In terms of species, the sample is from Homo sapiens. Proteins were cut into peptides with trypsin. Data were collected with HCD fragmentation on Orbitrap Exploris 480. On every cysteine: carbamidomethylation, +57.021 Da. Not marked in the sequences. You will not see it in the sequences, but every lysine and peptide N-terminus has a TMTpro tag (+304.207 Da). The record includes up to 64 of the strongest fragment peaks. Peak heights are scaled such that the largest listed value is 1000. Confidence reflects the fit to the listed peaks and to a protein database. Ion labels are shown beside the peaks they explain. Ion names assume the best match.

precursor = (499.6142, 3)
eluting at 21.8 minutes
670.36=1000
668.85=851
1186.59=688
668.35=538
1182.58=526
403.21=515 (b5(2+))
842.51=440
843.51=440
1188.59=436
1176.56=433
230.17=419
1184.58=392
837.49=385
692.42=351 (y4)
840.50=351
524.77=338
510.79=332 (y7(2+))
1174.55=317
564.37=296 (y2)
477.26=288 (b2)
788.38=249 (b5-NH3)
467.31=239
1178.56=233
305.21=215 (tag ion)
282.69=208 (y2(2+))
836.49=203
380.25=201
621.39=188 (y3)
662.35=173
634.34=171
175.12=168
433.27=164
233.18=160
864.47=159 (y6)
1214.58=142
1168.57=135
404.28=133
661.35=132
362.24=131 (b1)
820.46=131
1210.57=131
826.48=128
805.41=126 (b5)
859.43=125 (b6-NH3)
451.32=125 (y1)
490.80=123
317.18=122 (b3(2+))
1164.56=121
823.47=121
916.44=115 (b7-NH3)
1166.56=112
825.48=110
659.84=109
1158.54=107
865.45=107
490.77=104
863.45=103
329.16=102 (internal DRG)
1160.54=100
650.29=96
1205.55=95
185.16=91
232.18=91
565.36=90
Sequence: GDRGDAGP(+15.99)K, 90%
Explained intensity: 23%
Backbone bonds with an ion: 7 of 8
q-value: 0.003
Species: Homo sapiens
Observed mass: 1495.821 Da
Order taken from the database: G4-D5